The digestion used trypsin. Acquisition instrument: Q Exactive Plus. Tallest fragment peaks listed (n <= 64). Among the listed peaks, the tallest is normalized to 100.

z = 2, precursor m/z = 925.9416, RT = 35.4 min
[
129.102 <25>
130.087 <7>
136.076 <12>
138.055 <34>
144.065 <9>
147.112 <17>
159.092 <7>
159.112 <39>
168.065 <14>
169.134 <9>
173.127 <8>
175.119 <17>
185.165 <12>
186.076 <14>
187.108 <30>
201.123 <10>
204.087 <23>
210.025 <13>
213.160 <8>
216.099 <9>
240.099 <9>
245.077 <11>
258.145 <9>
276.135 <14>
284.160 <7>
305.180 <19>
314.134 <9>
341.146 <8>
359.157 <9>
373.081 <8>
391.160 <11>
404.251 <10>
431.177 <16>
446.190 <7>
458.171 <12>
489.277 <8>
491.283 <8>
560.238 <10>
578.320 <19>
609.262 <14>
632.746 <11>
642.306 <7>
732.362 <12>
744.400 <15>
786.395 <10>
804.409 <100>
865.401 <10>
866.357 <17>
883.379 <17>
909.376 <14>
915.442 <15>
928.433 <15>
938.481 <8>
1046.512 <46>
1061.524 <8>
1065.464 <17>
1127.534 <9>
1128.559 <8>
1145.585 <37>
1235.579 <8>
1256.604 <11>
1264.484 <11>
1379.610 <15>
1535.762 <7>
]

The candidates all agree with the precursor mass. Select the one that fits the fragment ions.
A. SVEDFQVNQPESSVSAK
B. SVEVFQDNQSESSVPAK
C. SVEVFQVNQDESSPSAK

The peptide is SVEDFQVNQPESSVSAK (A).

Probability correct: 0.99
Peak annotations: y_1 +K (147.11), y_3 +SA (305.18), y_4 +V (404.25), y_5 +S (491.28), y_6 +S (578.32), y_8 +PE (804.41), y_10 +NQ (1046.51), y_11 +V (1145.59), b_2 +SV (187.11), b_4 +ED (431.18), y_1-H2O (129.10), y_1-NH3 (130.09), y_2-NH3 (201.12), y_8-H2O (786.40), y_9-NH3 (915.44), y_11-NH3 (1128.56), y_12-NH3 (1256.60), b_5-H2O (560.24), a_2 (159.11), ED internal (245.08), VSA internal (258.15), FQ internal (276.14), PES internal (314.13), DFQ internal (391.16)